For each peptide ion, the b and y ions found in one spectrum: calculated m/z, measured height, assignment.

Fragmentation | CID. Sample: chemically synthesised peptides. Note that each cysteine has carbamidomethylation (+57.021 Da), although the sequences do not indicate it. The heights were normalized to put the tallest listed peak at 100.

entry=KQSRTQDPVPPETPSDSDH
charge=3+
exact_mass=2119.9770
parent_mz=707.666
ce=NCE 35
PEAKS
541.225; 100.0% = y10^2+ / 1040.548; 36.3% = b9 / 1081.443; 15.6% = y10 / 520.778; 14.9% = b9^2+ / 844.427; 8.3% = b7 / 422.717; 7.3% = b7^2+ / 984.391; 6.2% = y9 / 983.461; 4.8% = b18^2+ / 569.304; 4.3% = b10^2+ / 492.699; 3.5% = y9^2+ /
1277.564; 3.1% = y12 / 882.432; 3.0% = b16^2+ / 639.286; 3.0% = y12^2+ / 996.948; 2.8% = y18^2+ / 657.247; 2.6% = y6 / 758.295; 2.2% = y7 / 471.244; 2.0% = b8^2+ / 358.136; 1.7% = y3 / 682.352; 1.6% = b12^2+ / 732.876; 1.2% = b13^2+ /
932.919; 0.8% = y17^2+ / 887.338; 0.8% = y8 / 617.831; 0.6% = b11^2+ / 560.195; 0.5% = y5 / 925.948; 0.4% = b17^2+ / 729.400; 0.4% = b6 / 941.480; 0.4% = b8 / 811.352; 0.4% = y15^2+ / 329.127; 0.3% = y6^2+ / 590.759; 0.3% = y11^2+ /
601.342; 0.2% = b5 / 271.104; 0.2% = y2 / 473.163; 0.2% = y4 / 365.204; 0.2% = b6^2+ / 889.403; 0.1% = y16^2+ / 500.294; 0.1% = b4 / 1180.512; 0.1% = y11 / 257.161; 0.1% = b2 / 301.174; 0.1% = b5^2+ / 444.173; 0.1% = y8^2+ /
1137.601; 0.1% = b10 / 1464.744; 0.1% = b13 / 344.193; 0.1% = b3 / 781.402; 0.1% = b14^2+ / 237.085; 0.1% = y4^2+ / 1363.696; 0.1% = b12 / 250.651; 0.1% = b4^2+ / 1392.591; 0.1% = y13

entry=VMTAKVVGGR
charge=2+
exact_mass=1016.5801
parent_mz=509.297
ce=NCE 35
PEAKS
394.243; 100.0% = y8^2+ / 487.299; 84.3% = y5 / 787.478; 71.7% = y8 / 388.230; 50.9% = y4 / 615.394; 46.2% = y6 / 459.763; 46.1% = y9^2+ / 686.431; 31.6% = y7 / 630.364; 22.7% = b6 / 289.162; 20.0% = y3 / 332.164; 13.3% = b3 /
231.116; 12.5% = b2 / 729.433; 12.4% = b7 / 403.201; 12.2% = b4 / 308.200; 9.9% = y6^2+ / 531.296; 6.0% = b5 / 343.719; 5.9% = y7^2+ / 232.140; 3.4% = y2 / 244.153; 3.4% = y5^2+ / 175.119; 2.7% = y1 / 786.454; 2.7% = b8 /
918.519; 2.3% = y9 / 843.476; 2.2% = b9 / 422.241; 1.2% = b9^2+ / 365.220; 0.5% = b7^2+ / 266.152; 0.3% = b5^2+

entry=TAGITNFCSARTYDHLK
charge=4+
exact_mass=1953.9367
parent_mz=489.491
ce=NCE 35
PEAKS
625.801; 100.0% = y10^2+ / 594.958; 64.0% = y15^3+ / 466.559; 56.1% = y11^3+ / 466.751; 56.1% = y7^2+ / 545.786; 50.7% = y9^2+ / 538.256; 45.9% = y13^3+ / 699.335; 35.0% = y11^2+ / 173.092; 31.1% = b2 / 806.880; 28.3% = y13^2+ / 640.806; 28.0% = b12^2+ /
558.288; 20.7% = b6 / 590.282; 20.7% = b11^2+ / 417.536; 17.8% = y10^3+ / 343.198; 14.8% = b4 / 575.951; 12.0% = y14^3+ / 722.338; 9.6% = b13^2+ / 603.618; 9.0% = b16^3+ / 756.357; 8.9% = y12^2+ / 502.270; 7.8% = y8^2+ / 444.245; 7.5% = b5 /
705.357; 7.4% = b7 / 230.114; 7.2% = b3 / 397.256; 6.1% = y3 / 504.574; 5.3% = y12^3+ / 171.432; 5.1% = y4^3+ / 364.193; 4.1% = y9^3+ / 260.197; 3.7% = y2 / 512.283; 3.1% = y4 / 565.923; 2.7% = b15^3+ / 199.132; 2.1% = y3^2+ /
776.394; 1.9% = y6 / 147.113; 1.6% = y1 / 848.381; 1.5% = b15^2+ / 335.182; 1.3% = y8^3+ / 311.503; 1.1% = y7^3+ / 675.346; 1.0% = y5 / 863.422; 0.5% = y14^2+ / 865.387; 0.5% = b8 / 932.495; 0.1% = y7